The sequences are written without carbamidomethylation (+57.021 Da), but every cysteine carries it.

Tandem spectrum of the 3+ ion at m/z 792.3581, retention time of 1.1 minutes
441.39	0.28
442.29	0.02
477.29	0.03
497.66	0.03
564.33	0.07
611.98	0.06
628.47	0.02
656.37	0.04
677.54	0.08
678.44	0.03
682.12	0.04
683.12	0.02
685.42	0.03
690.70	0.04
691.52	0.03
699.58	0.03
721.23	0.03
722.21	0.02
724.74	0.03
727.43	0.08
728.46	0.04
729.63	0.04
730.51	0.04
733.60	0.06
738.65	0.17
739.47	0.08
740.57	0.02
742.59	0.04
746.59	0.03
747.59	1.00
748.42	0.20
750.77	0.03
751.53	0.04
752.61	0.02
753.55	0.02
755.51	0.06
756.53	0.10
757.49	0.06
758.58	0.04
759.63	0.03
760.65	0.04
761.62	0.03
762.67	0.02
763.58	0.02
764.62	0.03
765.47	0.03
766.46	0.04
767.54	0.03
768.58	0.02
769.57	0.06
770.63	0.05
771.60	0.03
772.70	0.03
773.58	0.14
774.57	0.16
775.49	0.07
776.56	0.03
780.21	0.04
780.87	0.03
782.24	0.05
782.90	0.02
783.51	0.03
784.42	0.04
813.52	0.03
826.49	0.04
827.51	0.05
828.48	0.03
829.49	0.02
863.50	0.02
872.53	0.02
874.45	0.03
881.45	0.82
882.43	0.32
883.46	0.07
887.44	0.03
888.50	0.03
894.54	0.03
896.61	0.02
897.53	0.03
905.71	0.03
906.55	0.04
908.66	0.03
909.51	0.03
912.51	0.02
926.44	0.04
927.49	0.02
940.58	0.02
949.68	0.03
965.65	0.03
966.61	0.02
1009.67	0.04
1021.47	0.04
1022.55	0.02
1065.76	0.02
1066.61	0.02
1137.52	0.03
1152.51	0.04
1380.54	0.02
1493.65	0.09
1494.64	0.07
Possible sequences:
1. DQLSNSQTFMGGNIPGYSSTNR at M+1: fairly high
Modified residues: none | Theoretical neutral mass: 2373.0655 Da | Share of listed intensity explained: 51% | Bonds covered: 10 of 21 | Measured neutral mass: 2374.052 Da (M+1 peak) | Residues the ladder does not order: D1-Q7, G11-N13, S19-R22
Peak assignments: 477.29: y4 | 564.33: y5 | 727.43: y6 | 784.42: y7 | 881.45: y8 | 441.39: y8++ | 773.58: b7 | 874.45: b8 | 1021.47: b9 | 1152.51: b10 | 1380.54: b13 | 1493.65: b14 | 747.59: b14++ | 738.65: b14-H2O++ | 728.46: y6 isotope | 882.43: y8 isotope | 1022.55: b9 isotope | 1494.64: b14 isotope

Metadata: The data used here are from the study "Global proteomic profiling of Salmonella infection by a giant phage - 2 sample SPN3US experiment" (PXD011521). Digestion of the proteins employed trypsin. Acquisition was done on LTQ Orbitrap Velos. Expect fragment mass errors of up to 0.5 m/z.